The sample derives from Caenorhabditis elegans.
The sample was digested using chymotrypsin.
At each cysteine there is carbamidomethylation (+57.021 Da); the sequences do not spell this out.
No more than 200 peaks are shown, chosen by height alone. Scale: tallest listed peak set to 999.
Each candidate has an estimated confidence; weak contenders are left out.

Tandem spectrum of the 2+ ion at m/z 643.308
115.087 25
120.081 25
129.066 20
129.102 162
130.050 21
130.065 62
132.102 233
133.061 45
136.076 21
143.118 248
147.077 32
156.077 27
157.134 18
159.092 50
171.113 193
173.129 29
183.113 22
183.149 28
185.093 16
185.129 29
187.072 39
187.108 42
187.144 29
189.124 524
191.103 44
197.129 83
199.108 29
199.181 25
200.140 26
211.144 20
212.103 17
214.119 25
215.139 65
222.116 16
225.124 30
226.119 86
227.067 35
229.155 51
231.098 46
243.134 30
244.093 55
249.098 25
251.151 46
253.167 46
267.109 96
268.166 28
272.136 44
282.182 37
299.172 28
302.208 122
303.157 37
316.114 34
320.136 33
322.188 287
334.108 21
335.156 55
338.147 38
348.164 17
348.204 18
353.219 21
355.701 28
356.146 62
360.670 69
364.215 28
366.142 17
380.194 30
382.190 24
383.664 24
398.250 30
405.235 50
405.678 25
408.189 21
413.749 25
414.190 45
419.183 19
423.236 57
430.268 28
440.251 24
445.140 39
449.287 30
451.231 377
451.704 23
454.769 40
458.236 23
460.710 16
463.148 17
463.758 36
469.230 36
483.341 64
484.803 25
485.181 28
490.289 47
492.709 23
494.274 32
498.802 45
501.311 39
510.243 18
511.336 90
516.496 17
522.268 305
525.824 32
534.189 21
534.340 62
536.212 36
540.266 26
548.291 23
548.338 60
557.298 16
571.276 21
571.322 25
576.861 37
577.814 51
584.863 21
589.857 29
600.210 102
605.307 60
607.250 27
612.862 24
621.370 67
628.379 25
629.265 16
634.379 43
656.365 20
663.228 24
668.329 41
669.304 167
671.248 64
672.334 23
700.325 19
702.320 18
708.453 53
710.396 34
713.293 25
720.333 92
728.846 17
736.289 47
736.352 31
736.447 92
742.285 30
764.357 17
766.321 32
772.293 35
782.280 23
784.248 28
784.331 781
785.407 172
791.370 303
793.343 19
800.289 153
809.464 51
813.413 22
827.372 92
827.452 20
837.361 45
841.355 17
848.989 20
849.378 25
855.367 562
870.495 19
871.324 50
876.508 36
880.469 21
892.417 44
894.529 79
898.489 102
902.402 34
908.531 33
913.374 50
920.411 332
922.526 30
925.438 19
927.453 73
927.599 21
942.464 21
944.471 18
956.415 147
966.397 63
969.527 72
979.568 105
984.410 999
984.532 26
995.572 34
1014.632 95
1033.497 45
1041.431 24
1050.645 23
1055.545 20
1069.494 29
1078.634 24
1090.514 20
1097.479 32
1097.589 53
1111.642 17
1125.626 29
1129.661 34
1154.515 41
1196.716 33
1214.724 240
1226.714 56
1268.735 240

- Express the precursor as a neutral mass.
  It is 1284.601 Da, since (m/z − 1.00728) × 2 gives that value.

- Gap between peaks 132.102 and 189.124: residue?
  The match is glycine (G): gap 57.022, residue mass 57.021.

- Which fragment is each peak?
  132.10: y1
189.12: y2
302.21: y3
764.36: y7
185.13: b2
322.19: b3
451.23: b4
522.27: b5
669.30: b6
335.16: b6²⁺
784.33: b7
855.37: b8
984.41: b9
492.71: b9²⁺
1154.52: b11
171.11: y2-H2O
605.31: b6-CH4SO
720.33: b7-CH4SO
766.32: b7-H2O
383.66: b7-H2O²⁺
791.37: b8-CH4SO
837.36: b8-H2O
419.18: b8-H2O²⁺
920.41: b9-CH4SO
966.40: b9-H2O
1033.50: b10-CH4SO
1090.51: b11-CH4SO
157.13: a2
423.24: a4
494.27: a5
827.37: a8
956.42: a9
187.07: DA internal
215.14: EI-CO internal
225.12: EI-H2O internal
243.13: EI internal
249.10: HE-H2O internal
251.15: IH internal
267.11: HE internal
316.11: DAE internal
320.14: HEA-H2O internal
334.11: AM(ox)D internal
338.15: HEA internal
380.19: IHE internal
463.15: EAM(ox)D internal
485.18: HEAM(ox) internal

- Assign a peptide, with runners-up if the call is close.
  AIHEAM(ox)DAEIGL (confidence 99%)

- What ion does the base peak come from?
  That's b9 at m/z 984.410, in other words the first 9 residues (AIHEAMDAE), charge 1+.